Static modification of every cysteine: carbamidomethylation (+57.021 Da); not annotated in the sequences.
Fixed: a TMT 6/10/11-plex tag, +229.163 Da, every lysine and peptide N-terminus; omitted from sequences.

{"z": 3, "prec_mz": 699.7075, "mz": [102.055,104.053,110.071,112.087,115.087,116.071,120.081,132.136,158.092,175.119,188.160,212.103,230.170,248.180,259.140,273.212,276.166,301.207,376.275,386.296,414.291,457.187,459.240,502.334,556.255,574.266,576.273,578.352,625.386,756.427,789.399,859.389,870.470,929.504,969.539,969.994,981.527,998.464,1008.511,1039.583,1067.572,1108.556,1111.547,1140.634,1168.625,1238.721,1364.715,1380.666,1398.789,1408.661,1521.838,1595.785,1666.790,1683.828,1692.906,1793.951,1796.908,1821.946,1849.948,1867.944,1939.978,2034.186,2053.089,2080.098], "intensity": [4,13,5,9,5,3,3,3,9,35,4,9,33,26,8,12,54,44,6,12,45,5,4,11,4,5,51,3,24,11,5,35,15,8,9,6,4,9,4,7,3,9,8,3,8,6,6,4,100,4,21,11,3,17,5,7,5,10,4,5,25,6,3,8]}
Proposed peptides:
1. AIPNMNVIRPADGNETR, very strong
Theoretical neutral mass: 2096.1000 Da
Backbone bonds with an ion: 11 of 16
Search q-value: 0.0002
Protein match: Transketolase (tkt, P66962)
Residues: 483-499
Organism: Staphylococcus aureus
Precursor neutral mass: 2096.101 Da
Labelled peaks:
276.166 y2
576.273 y5
414.291 b2
301.207 b1
175.119 y1
859.389 y8
230.170 cleaved tag
625.386 b4
1521.838 b12
1683.828 y15
870.470 b6
104.053 immonium M
386.296 a2
273.212 a1
756.427 b5
1821.946 b15
998.464 y9-NH3
212.103 int(PN)
969.539 b7
112.087 immonium R-NH3
158.092 y1-NH3
259.140 y2-NH3
1111.547 y10-NH3
1793.951 a15
1238.721 b9
1692.906 b14
457.187 int(PNMN)
1796.908 y16
102.055 immonium E
556.255 int(PNMNV)
1666.790 y15-NH3

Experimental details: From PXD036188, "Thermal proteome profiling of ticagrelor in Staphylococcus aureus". Taxon: Staphylococcus aureus. Sample conditions: tmt mix: ticagrelor doses and temperatures (2D thermal proteome profiling). Peptides were generated by digestion with trypsin. The experiment used Q Exactive as its mass spectrometer.